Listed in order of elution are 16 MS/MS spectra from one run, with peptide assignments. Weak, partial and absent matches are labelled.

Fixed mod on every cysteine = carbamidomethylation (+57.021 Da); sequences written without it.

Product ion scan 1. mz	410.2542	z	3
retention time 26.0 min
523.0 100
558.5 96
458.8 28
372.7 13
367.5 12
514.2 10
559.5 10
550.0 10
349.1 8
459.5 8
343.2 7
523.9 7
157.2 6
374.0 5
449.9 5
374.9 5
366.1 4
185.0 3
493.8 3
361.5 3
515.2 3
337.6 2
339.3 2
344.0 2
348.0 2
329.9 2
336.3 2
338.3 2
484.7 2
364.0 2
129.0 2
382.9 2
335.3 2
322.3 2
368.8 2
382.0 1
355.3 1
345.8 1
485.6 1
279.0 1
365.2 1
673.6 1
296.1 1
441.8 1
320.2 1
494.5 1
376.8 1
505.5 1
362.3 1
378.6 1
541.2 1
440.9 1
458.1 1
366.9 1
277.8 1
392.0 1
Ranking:
1. IAKSRQKIRE (confidence 95%)
Bonds covered: 3 of 9
What each peak is: 185.0 = b2, 349.1 = y8+++, 372.7 = y9+++, 449.9 = y7-H2O++, 458.8 = y7++, 514.2 = y8-H2O++ or y8-NH3++, 523.0 = y8++, 558.5 = y9++

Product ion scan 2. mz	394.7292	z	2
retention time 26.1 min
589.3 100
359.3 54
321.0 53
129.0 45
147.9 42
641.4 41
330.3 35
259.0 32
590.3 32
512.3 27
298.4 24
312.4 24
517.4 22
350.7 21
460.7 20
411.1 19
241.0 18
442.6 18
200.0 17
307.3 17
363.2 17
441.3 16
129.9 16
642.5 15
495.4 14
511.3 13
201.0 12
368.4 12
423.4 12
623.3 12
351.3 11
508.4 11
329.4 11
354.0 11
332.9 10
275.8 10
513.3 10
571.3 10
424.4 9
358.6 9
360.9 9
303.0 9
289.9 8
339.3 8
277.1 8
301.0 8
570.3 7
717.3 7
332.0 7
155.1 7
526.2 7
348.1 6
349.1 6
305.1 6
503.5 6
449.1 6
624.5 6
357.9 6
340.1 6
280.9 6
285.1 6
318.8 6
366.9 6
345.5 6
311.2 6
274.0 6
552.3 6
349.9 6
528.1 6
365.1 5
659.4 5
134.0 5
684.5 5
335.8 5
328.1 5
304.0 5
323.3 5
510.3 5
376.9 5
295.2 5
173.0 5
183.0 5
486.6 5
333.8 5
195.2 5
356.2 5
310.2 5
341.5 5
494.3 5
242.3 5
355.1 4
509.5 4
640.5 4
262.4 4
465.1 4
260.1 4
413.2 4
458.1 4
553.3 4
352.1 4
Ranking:
1. AKKLAEE (confidence 90%)
Bonds covered: 6 of 6
What each peak is: 147.9 = y1, 200.0 = b2, 259.0 = y2-H2O, 277.1 = y2, 310.2 = b3-H2O, 311.2 = b3-NH3, 328.1 = b3, 348.1 = y3, 359.3 = y6++, 441.3 = b4, 494.3 = b5-H2O, 512.3 = b5, 513.3 = b5 isotope, 589.3 = y5, 590.3 = y5 isotope, 623.3 = b6-H2O, 624.5 = b6-H2O isotope, 641.4 = b6, 642.5 = b6 isotope, 717.3 = y6

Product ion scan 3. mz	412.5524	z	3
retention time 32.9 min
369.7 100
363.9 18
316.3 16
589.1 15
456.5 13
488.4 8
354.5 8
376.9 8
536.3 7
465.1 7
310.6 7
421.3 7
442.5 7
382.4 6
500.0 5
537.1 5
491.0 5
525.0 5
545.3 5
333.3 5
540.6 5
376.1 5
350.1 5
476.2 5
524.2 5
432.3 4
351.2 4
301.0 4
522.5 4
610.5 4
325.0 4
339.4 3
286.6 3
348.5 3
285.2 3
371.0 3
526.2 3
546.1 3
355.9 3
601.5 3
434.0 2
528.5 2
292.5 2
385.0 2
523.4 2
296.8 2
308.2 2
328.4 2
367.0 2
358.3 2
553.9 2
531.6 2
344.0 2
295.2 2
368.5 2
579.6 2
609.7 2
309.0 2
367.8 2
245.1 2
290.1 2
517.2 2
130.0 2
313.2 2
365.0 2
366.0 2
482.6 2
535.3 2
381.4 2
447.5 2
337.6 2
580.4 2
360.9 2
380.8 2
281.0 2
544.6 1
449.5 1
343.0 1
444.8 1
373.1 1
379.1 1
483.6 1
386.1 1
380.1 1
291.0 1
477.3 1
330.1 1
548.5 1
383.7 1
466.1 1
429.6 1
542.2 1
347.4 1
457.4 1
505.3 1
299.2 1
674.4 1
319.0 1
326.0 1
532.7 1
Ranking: no peptide assigned

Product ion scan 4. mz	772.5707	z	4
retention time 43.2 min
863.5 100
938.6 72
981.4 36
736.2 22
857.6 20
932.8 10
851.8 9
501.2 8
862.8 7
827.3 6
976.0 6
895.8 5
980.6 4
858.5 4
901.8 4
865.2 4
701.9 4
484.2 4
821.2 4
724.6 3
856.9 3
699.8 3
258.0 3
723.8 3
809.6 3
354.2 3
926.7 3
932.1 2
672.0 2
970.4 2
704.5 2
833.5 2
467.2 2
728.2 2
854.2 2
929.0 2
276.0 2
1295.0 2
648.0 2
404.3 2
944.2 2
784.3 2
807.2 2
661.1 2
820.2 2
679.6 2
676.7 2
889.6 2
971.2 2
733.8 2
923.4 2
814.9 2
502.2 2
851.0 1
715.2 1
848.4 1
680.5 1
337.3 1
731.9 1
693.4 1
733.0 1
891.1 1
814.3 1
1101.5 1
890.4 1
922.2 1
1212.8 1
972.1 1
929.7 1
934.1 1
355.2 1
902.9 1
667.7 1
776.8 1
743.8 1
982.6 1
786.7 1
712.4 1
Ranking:
1. CTKGSICYNCNQTGHKASECTEPQQE (confidence 90%)
Bonds covered: 3 of 25
What each peak is: 258.0 = y2-H2O, 484.2 = y4-NH3, 501.2 = y4, 502.2 = y4 isotope, 865.2 = y15++, 970.4 = b8

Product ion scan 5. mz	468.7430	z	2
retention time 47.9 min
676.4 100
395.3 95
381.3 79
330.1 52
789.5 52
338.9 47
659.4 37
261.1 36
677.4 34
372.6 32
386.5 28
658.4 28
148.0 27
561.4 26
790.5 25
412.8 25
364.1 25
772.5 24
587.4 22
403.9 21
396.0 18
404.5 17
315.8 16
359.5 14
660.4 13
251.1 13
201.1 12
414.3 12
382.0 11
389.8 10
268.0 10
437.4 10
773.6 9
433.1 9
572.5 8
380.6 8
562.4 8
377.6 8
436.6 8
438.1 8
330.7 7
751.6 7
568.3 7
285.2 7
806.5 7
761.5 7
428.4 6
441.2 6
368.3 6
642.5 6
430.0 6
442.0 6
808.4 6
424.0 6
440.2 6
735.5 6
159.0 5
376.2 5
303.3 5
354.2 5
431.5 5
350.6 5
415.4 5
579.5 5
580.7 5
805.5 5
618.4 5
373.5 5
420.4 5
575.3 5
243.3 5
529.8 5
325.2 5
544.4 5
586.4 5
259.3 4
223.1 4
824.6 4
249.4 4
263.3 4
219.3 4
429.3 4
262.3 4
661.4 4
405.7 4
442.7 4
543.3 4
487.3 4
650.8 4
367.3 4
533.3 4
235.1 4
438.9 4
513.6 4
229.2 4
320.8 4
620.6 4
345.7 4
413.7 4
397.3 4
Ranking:
1. KREFDLE (confidence 90%)
Bonds covered: 6 of 6
What each peak is: 148.0 = y1, 261.1 = y2, 285.2 = b2, 338.9 = b5++, 376.2 = y3, 395.3 = b6++, 397.3 = b3-NH3, 414.3 = b3, 543.3 = b4-H2O, 544.4 = b4-NH3, 561.4 = b4, 562.4 = b4 isotope, 658.4 = b5-H2O, 659.4 = b5-NH3, 660.4 = b5-NH3 isotope, 676.4 = b5, 677.4 = b5 isotope, 772.5 = b6-NH3, 773.6 = b6-NH3 isotope, 789.5 = b6, 808.4 = y6

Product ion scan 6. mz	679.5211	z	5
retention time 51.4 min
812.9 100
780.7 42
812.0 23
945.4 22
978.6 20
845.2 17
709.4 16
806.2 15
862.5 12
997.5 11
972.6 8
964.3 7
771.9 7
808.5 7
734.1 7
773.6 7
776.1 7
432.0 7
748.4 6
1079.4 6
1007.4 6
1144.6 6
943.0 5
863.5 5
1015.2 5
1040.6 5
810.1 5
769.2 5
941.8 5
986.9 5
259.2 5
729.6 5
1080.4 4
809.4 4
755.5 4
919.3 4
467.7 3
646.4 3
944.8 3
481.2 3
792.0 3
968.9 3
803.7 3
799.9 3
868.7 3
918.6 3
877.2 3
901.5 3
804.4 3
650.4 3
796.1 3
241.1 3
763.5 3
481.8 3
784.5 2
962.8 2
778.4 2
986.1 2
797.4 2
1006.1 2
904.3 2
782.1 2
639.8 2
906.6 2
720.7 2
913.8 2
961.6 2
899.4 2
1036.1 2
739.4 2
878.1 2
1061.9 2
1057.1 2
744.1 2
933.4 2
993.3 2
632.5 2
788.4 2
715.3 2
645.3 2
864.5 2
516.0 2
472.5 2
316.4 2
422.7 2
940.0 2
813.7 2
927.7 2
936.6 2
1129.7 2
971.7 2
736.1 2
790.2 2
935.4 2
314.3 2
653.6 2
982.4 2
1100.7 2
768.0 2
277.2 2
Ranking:
1. TEKTADTDVSSTEPVKRQKTADVNDDVGEEE (confidence 90%)
Bonds covered: 3 of 30
What each peak is: 646.4 = b6, 812.0 = y22+++, 862.5 = b8, 863.5 = b8 isotope, 978.6 = b18-H2O++

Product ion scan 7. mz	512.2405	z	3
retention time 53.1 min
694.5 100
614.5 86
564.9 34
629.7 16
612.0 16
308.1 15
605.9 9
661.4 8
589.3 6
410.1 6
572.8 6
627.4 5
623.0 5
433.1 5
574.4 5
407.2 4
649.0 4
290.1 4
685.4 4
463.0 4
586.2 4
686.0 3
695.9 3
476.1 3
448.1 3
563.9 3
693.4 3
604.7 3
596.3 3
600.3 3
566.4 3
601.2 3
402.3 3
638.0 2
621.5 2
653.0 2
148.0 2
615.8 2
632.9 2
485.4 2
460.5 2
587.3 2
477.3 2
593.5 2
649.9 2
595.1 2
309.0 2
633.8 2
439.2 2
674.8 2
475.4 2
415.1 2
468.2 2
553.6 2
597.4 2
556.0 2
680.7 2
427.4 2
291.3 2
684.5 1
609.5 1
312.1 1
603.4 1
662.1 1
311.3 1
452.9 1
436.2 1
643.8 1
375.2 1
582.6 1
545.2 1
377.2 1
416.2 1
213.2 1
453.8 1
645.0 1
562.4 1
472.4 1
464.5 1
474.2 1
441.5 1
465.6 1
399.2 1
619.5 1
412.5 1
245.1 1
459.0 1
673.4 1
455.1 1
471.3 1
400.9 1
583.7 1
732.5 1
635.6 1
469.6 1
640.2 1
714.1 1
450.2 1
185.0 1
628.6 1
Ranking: unknown

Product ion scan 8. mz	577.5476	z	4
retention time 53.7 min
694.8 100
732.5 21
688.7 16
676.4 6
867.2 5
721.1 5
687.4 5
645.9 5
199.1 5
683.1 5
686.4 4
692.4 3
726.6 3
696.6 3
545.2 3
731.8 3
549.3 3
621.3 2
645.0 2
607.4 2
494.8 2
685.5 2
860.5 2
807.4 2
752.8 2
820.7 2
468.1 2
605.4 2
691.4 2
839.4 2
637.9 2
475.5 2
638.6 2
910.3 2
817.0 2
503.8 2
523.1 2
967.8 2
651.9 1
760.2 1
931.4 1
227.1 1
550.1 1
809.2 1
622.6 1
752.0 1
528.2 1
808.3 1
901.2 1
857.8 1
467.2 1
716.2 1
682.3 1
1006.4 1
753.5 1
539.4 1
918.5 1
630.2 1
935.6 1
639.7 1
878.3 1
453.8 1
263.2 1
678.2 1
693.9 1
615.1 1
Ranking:
1. LLGYKTLKPKNDEDDSKVDE (confidence 95%)
Bonds covered: 7 of 19
What each peak is: 199.1 = a2, 621.3 = y16+++, 676.4 = b6, 686.4 = b12++, 688.7 = y18-H2O+++ or y18-NH3+++, 692.4 = y6, 694.8 = y18+++, 732.5 = y19+++, 867.2 = y15++

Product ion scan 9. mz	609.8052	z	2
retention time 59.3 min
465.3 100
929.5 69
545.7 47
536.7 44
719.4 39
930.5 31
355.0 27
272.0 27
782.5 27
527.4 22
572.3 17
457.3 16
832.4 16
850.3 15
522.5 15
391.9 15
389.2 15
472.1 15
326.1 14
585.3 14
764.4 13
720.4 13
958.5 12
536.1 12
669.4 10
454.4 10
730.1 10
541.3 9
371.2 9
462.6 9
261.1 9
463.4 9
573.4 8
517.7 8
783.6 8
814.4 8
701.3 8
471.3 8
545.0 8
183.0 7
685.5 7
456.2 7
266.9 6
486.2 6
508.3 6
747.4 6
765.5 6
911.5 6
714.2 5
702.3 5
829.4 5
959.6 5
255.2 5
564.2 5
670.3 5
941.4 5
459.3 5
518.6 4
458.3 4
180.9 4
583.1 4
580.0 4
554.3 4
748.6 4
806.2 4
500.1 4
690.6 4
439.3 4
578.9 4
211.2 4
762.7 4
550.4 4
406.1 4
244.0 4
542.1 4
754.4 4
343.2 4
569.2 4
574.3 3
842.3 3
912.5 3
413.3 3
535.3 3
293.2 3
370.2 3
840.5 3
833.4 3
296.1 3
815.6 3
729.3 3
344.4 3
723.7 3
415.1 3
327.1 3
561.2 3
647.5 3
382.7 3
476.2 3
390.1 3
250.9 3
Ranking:
1. [+42.0106]-SCPIDSKKLE (confidence 98%)
Bonds covered: 6 of 9
What each peak is: 261.1 = y2, 272.0 = b2-H2O, 371.2 = y3-H2O, 389.2 = y3, 390.1 = y3 isotope, 465.3 = y8++, 472.1 = a4, 536.7 = b9++ or y9-H2O++, 545.7 = y9++, 701.3 = y6-H2O, 719.4 = y6, 720.4 = y6 isotope, 814.4 = y7-H2O, 815.6 = y7-H2O isotope, 832.4 = y7, 833.4 = y7 isotope, 911.5 = y8-H2O, 929.5 = y8, 930.5 = y8 isotope, 941.4 = b8-NH3, 958.5 = b8, 959.6 = b8 isotope

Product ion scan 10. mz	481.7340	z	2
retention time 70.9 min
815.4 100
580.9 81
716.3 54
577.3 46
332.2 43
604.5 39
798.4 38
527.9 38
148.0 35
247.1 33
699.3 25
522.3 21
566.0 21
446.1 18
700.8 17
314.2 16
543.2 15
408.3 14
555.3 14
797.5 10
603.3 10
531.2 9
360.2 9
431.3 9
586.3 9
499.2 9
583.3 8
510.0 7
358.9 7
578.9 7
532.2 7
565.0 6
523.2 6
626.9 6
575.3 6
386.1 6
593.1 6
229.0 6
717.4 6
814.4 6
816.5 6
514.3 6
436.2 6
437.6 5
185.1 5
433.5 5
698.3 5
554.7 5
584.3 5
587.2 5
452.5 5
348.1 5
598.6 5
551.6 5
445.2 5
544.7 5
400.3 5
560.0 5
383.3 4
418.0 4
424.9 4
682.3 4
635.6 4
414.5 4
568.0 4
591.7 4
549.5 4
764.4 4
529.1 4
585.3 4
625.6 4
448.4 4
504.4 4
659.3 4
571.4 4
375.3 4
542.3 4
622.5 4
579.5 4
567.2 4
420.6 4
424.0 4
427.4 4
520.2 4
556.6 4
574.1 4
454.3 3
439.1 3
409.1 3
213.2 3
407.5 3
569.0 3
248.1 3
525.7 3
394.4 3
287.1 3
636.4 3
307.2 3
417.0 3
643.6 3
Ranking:
1. TAMNNALVE (confidence 95%)
Bonds covered: 5 of 8
What each peak is: 148.0 = y1, 247.1 = y2, 360.2 = y3, 431.3 = y4, 514.3 = b5-H2O, 586.3 = b6-NH3, 603.3 = b6, 659.3 = y6, 698.3 = b7-H2O, 699.3 = b7-NH3, 716.3 = b7, 717.4 = b7 isotope, 797.5 = b8-H2O, 798.4 = b8-NH3, 815.4 = b8, 816.5 = b8 isotope

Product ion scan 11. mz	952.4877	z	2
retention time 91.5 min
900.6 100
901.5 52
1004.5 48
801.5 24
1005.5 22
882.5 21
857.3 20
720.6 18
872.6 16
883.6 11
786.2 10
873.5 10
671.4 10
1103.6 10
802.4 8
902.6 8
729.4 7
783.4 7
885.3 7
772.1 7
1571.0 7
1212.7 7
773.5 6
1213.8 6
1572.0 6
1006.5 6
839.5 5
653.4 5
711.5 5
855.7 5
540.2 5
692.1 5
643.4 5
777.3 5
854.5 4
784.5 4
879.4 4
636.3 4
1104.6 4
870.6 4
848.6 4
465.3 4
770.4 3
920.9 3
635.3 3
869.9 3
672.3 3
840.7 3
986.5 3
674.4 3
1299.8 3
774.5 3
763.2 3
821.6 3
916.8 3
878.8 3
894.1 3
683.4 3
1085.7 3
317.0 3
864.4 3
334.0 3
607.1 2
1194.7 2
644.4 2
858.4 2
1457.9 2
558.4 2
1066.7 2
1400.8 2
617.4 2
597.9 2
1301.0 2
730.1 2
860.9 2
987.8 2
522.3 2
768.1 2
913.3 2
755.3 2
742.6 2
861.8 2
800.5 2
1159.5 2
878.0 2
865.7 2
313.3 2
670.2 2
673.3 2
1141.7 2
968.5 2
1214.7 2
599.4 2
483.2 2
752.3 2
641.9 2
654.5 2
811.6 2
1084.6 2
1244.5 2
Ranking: no peptide assigned

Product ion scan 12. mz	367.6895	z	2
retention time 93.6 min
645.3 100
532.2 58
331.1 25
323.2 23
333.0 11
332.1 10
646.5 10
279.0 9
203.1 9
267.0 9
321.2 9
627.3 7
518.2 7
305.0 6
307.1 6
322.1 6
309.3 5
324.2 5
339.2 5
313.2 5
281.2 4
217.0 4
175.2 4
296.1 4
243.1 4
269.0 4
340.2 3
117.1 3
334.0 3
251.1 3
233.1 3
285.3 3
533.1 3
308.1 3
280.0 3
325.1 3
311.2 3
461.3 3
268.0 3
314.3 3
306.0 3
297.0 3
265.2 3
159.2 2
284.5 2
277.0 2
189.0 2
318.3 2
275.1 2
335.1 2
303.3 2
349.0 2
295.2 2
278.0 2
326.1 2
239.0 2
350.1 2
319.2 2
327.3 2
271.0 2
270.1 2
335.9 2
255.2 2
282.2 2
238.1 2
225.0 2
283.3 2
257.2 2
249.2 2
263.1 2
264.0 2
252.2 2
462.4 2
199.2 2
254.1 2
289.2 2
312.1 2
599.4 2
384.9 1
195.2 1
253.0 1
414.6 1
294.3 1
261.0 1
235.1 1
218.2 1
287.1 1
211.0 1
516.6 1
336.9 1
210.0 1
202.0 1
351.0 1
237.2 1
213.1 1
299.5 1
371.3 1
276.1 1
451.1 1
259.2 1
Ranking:
1. TDFPALA (confidence 85%)
Bonds covered: 4 of 6
What each peak is: 189.0 = a2, 203.1 = y2, 217.0 = b2, 461.3 = b4, 518.2 = y5, 532.2 = b5, 533.1 = b5 isotope, 627.3 = b6-H2O, 645.3 = b6

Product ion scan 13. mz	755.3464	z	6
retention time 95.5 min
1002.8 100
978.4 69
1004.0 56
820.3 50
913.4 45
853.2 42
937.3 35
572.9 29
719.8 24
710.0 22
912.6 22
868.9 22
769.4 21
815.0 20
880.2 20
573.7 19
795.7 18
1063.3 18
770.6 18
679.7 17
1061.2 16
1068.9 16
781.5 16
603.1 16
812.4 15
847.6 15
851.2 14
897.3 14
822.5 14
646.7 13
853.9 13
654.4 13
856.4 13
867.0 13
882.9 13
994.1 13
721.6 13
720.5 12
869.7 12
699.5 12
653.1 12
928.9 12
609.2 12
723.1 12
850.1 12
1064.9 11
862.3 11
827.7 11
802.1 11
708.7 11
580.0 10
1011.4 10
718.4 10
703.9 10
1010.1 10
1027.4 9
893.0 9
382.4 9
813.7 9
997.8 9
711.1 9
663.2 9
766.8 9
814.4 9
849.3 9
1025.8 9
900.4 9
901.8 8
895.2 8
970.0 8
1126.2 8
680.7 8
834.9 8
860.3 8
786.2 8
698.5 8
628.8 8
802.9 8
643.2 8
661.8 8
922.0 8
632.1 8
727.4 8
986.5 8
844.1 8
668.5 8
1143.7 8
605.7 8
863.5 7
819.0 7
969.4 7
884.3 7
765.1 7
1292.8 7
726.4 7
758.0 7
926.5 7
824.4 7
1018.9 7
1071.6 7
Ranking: none found

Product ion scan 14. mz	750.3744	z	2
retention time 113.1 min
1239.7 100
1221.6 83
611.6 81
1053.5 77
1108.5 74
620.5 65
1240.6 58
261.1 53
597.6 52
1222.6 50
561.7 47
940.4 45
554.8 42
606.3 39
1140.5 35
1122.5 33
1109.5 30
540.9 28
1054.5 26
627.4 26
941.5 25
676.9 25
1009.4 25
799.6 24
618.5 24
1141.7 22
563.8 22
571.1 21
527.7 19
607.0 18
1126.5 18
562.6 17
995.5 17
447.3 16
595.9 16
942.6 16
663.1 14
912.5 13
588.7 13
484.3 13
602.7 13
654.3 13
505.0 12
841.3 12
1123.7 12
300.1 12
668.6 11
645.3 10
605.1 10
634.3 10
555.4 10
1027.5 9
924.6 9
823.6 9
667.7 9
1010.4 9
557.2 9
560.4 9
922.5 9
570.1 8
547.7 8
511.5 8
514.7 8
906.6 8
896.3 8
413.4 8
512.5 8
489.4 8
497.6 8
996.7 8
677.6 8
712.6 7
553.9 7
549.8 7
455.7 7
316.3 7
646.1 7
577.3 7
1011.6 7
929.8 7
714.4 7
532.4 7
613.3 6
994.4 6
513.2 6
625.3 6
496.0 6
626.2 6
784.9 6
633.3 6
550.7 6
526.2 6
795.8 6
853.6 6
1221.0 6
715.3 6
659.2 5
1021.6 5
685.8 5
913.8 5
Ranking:
1. LSDICHDVLSVLE (confidence 95%)
Bonds covered: 6 of 12
What each peak is: 261.1 = y2, 316.3 = b3, 447.3 = y4, 560.4 = y5, 620.5 = b11++, 841.3 = b7, 940.4 = b8, 941.5 = b8 isotope, 1053.5 = b9, 1054.5 = b9 isotope, 1122.5 = b10-H2O, 1140.5 = b10, 1221.6 = b11-H2O, 1222.6 = b11-H2O isotope, 1239.7 = b11, 1240.6 = b11 isotope

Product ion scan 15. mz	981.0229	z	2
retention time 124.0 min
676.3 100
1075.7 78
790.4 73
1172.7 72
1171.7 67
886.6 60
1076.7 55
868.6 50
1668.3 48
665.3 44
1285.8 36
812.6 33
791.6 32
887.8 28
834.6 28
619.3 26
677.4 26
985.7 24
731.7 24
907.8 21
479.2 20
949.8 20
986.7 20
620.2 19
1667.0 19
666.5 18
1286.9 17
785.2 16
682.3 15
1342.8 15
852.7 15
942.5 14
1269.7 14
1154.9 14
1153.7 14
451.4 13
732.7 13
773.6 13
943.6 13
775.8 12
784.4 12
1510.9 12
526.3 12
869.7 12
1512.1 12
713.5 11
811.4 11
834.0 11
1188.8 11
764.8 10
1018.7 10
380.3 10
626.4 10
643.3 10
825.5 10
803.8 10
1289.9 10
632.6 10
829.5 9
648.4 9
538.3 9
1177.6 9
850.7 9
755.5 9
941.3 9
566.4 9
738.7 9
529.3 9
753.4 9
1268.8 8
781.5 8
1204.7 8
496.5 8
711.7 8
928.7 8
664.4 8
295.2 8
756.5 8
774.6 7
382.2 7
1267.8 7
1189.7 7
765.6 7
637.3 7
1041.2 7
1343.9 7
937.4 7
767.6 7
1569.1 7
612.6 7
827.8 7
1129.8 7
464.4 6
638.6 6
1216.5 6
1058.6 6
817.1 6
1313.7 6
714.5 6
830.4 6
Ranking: no confident match

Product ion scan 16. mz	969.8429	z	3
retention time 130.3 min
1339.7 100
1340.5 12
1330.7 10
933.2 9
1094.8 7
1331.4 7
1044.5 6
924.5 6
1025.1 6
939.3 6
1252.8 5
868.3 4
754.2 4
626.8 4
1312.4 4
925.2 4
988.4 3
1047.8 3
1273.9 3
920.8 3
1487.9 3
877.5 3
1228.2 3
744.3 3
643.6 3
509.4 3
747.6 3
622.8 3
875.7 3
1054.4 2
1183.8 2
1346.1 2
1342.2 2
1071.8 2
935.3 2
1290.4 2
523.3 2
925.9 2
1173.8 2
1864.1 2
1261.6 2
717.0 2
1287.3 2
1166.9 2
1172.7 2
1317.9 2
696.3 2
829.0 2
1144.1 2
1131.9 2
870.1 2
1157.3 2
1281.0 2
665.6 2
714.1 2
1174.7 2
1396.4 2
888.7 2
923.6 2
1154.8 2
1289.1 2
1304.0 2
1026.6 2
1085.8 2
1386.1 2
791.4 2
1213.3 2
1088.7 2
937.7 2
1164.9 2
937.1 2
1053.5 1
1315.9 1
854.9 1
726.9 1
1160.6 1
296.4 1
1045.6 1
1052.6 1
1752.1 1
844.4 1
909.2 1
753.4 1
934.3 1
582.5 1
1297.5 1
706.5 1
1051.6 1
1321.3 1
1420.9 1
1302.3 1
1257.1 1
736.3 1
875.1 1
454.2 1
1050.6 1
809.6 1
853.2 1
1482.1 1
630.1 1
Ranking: unassigned

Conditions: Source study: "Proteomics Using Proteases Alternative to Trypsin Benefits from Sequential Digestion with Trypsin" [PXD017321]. Biological source: Schizosaccharomyces pombe OY26. The sample: strain: oy26; material: whole cell lysate; extract: in-gel digest with GluC. The peptides result from digestion with Glu-C. Instrument: LTQ Orbitrap Elite (fragmentation by CID). Expect fragment mass errors of up to 0.5 m/z.